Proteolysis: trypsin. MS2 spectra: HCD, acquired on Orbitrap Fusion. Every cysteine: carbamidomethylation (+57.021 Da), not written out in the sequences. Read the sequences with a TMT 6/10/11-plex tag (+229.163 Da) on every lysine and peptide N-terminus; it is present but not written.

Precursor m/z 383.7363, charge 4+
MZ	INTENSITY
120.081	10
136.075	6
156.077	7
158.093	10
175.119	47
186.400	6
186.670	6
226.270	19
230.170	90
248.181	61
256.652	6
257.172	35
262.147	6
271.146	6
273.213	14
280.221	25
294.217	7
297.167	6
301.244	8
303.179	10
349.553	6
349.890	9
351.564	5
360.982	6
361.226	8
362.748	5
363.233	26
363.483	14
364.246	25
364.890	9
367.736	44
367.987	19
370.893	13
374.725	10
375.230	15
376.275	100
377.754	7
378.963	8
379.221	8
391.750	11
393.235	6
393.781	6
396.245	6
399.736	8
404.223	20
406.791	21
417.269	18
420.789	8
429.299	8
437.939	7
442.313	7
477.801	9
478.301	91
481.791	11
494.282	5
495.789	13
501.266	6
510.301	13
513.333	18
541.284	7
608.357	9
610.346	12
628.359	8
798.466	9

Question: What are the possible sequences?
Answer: KM(+15.99)GIDHK
Match probability: 99%

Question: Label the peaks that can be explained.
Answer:
| m/z | ion |
|---|---|
| 376.28 | y1 |
| 230.17 | whole tag |
| 367.74 | b2++ |
| 257.17 | y2++ |
| 513.33 | y2 |
| 510.30 | b5++ |
| 610.35 | y3-H2O |
| 798.47 | y5 |
| 399.74 | y5++ |
| 628.36 | y3 |
| 294.22 | b1++ |
| 396.25 | b3++ |

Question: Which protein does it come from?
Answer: RNA-splicing ligase RtcB homolog (RTCB, Q9Y3I0), residues 245 to 251.

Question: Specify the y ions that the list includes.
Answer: y1, y2, y3 and y5.

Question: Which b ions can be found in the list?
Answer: b1, b2, b3 and b5.